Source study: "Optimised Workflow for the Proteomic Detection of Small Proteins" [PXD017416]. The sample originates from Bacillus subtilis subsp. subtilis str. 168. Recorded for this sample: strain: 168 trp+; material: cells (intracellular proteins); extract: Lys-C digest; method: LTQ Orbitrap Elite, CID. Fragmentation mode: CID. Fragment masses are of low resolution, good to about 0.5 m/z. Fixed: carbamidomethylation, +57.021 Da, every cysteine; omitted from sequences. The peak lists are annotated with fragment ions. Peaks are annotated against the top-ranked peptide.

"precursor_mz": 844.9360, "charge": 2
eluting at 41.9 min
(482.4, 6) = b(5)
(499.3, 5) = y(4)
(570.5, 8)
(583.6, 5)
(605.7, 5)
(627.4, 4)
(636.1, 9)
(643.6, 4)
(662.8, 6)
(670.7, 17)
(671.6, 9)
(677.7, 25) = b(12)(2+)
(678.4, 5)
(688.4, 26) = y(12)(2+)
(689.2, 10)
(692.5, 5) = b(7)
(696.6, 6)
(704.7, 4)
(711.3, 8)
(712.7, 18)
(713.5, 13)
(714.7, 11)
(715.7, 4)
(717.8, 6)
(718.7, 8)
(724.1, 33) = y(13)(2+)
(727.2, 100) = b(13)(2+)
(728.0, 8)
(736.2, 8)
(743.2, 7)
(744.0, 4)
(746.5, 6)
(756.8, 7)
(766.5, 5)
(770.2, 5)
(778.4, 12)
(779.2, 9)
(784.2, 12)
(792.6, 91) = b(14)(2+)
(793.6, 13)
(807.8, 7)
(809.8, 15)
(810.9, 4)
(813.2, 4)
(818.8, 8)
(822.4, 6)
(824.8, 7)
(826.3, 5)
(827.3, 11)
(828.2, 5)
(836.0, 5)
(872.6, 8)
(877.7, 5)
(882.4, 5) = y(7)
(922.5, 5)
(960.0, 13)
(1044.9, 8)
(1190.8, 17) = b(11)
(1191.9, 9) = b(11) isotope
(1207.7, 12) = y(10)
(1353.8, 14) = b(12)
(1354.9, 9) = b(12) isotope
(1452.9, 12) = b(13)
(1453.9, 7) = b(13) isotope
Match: LEAPAPIDRNIYVMS
Confidence in the match: confident
Formula: C75H121N19O23S | Theoretical neutral mass: 1687.8603 Da | Explained intensity: 50% | Protein: Glutamine synthetase (glnA, P12425) | Position in protein: 362-376 | Order not fixed by the main ion series: L1-E2, P4-A5, P6-I7, R9-I11